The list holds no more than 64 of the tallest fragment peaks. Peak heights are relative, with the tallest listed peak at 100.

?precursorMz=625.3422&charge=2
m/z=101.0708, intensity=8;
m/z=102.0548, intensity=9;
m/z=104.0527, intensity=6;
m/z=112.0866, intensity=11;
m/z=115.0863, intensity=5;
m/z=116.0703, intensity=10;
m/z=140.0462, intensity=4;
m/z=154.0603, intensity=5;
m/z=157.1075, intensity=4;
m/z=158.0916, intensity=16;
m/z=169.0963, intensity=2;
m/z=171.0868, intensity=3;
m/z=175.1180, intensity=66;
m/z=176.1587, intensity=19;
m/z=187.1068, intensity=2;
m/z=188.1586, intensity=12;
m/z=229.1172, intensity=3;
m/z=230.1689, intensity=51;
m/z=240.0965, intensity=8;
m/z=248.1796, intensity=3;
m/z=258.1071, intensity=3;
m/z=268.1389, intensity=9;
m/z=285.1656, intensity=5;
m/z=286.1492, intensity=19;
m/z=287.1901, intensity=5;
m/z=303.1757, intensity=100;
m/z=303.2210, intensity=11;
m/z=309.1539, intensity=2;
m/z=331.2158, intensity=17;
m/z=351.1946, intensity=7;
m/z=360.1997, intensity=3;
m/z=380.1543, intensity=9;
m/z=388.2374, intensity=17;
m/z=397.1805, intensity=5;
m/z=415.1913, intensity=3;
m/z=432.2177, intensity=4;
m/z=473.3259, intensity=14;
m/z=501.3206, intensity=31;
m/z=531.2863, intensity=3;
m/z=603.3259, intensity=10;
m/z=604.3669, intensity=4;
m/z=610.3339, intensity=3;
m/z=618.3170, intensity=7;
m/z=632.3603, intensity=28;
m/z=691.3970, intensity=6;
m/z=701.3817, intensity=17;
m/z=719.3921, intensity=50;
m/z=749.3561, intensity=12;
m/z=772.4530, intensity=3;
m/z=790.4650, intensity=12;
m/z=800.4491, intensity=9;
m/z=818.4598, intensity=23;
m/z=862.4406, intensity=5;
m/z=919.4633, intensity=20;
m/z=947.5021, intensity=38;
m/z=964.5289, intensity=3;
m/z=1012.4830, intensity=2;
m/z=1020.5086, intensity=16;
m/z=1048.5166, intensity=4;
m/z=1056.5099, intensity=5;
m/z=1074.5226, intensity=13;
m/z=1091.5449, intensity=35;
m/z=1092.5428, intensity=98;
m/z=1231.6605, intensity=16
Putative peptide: (tmt)-TGIMSVEQR (very strong, 99%)
Theoretical neutral mass: 1248.6699 Da; Precursor error: -0.1 ppm; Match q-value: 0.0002; Organism: Nematostella vectensis; Precursor neutral mass: 1248.670 Da; Residues whose order the peaks leave open: none
Peak assignments:
175.12	y1
303.18	y2
432.22	y3
531.29	y4
618.32	y5
749.36	y6
862.44	y7
919.46	y8
331.22	b1
388.24	b2
501.32	b3
632.36	b4
719.39	b5
818.46	b6
947.50	b7
157.11	y1-H2O
158.09	y1-NH3
285.17	y2-H2O
286.15	y2-NH3
415.19	y3-NH3
701.38	b5-H2O
800.45	b6-H2O
303.22	a1
473.33	a3
604.37	a4
691.40	a5
790.47	a6
169.10	internal SV-H2O
187.11	internal SV
229.12	internal VE
240.10	internal EQ-H2O
258.11	internal EQ
101.07	imm. Q
102.05	imm. E
104.05	imm. M
112.09	imm. R-NH3
230.17	tag ion

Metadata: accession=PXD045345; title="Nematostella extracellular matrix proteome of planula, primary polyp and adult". The sample was sourced from Nematostella vectensis. Recorded for this sample: material: decellularized mesoglea (extracellular matrix). Protease: trypsin. Run on Q Exactive.